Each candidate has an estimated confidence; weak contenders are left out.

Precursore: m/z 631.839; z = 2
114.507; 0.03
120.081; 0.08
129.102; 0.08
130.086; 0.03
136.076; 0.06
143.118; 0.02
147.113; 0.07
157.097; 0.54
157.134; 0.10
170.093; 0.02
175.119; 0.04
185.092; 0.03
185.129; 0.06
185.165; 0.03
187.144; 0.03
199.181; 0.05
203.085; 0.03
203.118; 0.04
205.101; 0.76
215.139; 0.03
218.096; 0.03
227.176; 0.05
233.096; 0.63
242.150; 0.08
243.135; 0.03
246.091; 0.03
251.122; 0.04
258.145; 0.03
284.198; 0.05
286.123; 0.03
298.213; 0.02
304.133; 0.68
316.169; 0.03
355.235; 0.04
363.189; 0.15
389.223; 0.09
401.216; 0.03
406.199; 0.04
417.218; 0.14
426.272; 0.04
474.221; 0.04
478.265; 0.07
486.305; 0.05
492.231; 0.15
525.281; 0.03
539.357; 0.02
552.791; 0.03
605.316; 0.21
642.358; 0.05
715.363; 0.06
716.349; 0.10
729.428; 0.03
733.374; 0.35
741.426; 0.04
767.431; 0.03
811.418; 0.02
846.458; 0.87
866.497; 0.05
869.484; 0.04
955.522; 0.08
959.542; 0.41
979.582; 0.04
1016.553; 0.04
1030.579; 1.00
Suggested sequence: TMAILQIESEK [99%]
Elemental formula: C54H95N13O19S
Monoisotopic mass: 1261.6588 Da
Intensity explained: 79%
Bond coverage: 8 of 10
Measured neutral mass: 1261.663 Da
Fragment annotation: 129.102 y1-H2O, 130.086 y1-NH3, 147.113 y1, 157.134 internal AI-CO, 185.129 internal AI, 199.181 internal IL-CO, 203.085 internal MA, 205.101 a2, 215.139 internal IE-CO, 227.176 internal IL, 233.096 b2, 242.150 internal LQ, 243.135 internal IE, 258.145 y2-H2O, 286.123 b3-H2O, 298.213 internal AIL, 304.133 b3, 316.169 internal MAI, 355.235 internal ILQ, 363.189 y3, 389.223 a4, 417.218 b4, 426.272 internal AILQ, 474.221 y4-H2O, 492.231 y4, 605.316 y5, 715.363 y6-H2O, 716.349 y6-NH3, 733.374 y6, 846.458 y7, 959.542 y8, 1030.579 y9

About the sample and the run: The biological source of the sample is Cricetulus griseus. Conditions of this sample: strain: CHO-K1GS (non-antibody producing); material: cell pellet; medium: CD FortiCHO with 4 mM L-glutamine; treatment: cycloheximide before harvest; dose: 100 µg/ml for 5 min; time: 96 h (exponential phase). The sample was digested using trypsin. MS2 spectra: HCD, acquired on Orbitrap Eclipse.